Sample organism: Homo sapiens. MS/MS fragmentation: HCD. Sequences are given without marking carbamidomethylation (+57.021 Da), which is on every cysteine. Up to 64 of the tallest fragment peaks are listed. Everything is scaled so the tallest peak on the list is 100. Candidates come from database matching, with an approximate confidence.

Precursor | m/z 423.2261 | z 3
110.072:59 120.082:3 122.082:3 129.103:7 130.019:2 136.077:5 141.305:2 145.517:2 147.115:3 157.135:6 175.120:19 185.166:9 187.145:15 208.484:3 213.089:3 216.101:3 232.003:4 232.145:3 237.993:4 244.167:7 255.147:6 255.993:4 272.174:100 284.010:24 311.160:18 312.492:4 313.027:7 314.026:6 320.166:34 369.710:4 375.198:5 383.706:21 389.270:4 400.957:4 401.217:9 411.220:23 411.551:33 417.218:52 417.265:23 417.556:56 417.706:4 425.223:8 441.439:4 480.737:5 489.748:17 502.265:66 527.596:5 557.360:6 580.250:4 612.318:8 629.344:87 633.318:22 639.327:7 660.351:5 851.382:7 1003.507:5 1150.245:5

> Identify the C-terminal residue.
Arginine, R.

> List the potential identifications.
RFLPDHTEPR
Confidence in the match: 0.99

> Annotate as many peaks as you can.
272.174 [y2], 629.344 [b5], 502.265 [y4], 110.072 [imm H], 417.556 [p-H2O^3+ 13C], 417.218 [p-H2O^3+], 320.166 [y5^2+], 417.265 [b3], 383.706 [b6^2+], 175.120 [y1], 311.160 [y5-H2O^2+], 489.748 [b8-H2O^2+], 401.217 [y3], 425.223 [b7-H2O^2+], 612.318 [b5-NH3], 639.327 [y5], 255.147 [y2-NH3], 389.270 [a3], 120.082 [imm F], 213.089 [PD internal]